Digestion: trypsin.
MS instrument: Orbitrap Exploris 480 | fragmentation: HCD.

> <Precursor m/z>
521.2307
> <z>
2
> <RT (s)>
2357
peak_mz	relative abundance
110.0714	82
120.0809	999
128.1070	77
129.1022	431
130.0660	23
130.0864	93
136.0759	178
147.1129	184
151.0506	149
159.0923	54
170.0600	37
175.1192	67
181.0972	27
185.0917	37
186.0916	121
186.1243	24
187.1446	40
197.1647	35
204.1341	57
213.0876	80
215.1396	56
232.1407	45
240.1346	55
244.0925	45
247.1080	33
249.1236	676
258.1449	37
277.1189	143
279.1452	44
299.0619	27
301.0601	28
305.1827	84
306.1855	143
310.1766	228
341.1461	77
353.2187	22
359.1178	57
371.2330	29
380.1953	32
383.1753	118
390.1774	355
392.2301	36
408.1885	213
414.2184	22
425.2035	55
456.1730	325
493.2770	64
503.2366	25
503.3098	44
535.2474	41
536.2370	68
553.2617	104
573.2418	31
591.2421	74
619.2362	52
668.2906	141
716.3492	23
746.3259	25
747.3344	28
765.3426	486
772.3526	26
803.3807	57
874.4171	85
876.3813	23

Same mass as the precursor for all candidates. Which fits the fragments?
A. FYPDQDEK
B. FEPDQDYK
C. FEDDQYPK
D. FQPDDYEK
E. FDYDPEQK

Answer: B, FEPDQDYK. How many b and y ions does each candidate match? 2 for A, 8 for B, 4 for C, 1 for D and 2 for E.

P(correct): 0.99
Fragment assignments: [(147.1129, "y1"), (310.1766, "y2"), (425.2035, "y3"), (553.2617, "y4"), (668.2906, "y5"), (765.3426, "y6"), (383.1753, "y6^2+"), (277.1189, "b2"), (129.1022, "y1-H2O"), (130.0864, "y1-NH3"), (535.2474, "y4-H2O"), (536.2370, "y4-NH3"), (747.3344, "y6-H2O"), (876.3813, "y7-H2O"), (249.1236, "a2"), (185.0917, "internal-PD-CO"), (213.0876, "internal-PD"), (244.0925, "internal-DQ"), (341.1461, "internal-PDQ"), (359.1178, "internal-DQD"), (456.1730, "internal-PDQD"), (619.2362, "internal-PDQDY"), (120.0809, "Imm-F"), (136.0759, "Imm-Y")]